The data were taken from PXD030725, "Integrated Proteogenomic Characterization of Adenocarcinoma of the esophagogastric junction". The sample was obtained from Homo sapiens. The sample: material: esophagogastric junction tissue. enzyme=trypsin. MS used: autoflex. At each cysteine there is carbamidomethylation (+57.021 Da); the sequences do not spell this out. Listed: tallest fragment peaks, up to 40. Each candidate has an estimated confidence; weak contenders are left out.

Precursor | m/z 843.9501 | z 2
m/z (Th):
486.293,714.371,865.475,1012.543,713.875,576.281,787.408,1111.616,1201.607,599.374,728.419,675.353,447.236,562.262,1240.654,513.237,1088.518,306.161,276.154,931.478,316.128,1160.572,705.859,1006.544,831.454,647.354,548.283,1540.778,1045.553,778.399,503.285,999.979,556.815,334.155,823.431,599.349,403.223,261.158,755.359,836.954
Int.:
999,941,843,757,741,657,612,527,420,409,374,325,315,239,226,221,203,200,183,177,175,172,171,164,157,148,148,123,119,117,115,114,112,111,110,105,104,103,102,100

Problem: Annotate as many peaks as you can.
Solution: 276.154 y2, 486.293 y4, 599.374 y5, 728.419 y6, 865.475 y7, 1012.543 y8, 1111.616 y9, 1240.654 y10, 713.875 y11^2, 787.408 y12^2, 261.158 b2, 447.236 b3, 576.281 b4, 675.353 b5, 1088.518 b8, 1201.607 b9, 1540.778 b12, 778.399 y12-H2O^2, 548.283 a4, 647.354 a5, 306.161 internal FW-CO, 316.128 internal WE, 334.155 internal FW, 562.262 internal FWEV, 714.371 y11^2+i

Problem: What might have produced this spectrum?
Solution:
- IFWEVFHELPLEK (0.99)

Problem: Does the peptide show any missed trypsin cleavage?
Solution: Count: 0.

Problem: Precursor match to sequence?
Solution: Error +2.3 ppm vs. calculated m/z 843.9481.